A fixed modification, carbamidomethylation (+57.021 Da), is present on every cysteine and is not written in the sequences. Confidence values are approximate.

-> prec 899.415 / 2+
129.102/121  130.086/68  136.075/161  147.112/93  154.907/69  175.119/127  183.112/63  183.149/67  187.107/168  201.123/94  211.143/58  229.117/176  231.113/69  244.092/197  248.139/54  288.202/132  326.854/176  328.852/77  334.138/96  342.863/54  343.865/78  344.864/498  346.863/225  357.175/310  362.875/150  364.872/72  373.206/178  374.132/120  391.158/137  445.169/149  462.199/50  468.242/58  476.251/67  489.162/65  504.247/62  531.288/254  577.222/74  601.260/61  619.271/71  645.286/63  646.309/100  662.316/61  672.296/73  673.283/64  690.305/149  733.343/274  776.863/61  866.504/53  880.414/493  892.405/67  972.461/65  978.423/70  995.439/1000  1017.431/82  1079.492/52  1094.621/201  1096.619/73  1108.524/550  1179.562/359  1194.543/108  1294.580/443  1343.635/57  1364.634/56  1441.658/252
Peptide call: LDQFDAIDFSDNEIR
Match confidence: confident, 99%
Modified residues: none
Intensity explained: 59%
Bonds covered: 12 of 14
Protein match: U2 small nuclear ribonucleoprotein A' (SNRPA1, P09661)
Residues: 41-55
Neutral mass: 1796.815 Da
Explained peaks: 175.119 y1 +R | 288.202 y2 +I | 531.288 y4 +NE | 646.309 y5 +D | 733.343 y6 +S | 880.414 y7 +F | 995.439 y8 +D | 1108.524 y9 +I | 1179.562 y10 +A | 1294.580 y11 +D | 1441.658 y12 +F | 229.117 b2 +LD | 357.175 b3 +Q | 504.247 b4 +F | 619.271 b5 +D | 690.305 b6 +A | 978.423 y8-NH3 | 601.260 b5-H2O | 672.296 b6-H2O | 673.283 b6-NH3 | 201.123 a2 | 476.251 a4 | 662.316 a6 | 244.092 DQ internal | 334.138 FDA internal | 391.158 DQF internal | 462.199 QFDA internal

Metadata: Material from Homo sapiens was analysed. Experimental condition: strain: K562; treatment: none (nuclear proteome); extract: nuclear extract, FASP digest; method: label-free, UPS2 spike-in. Acquired with HCD fragmentation.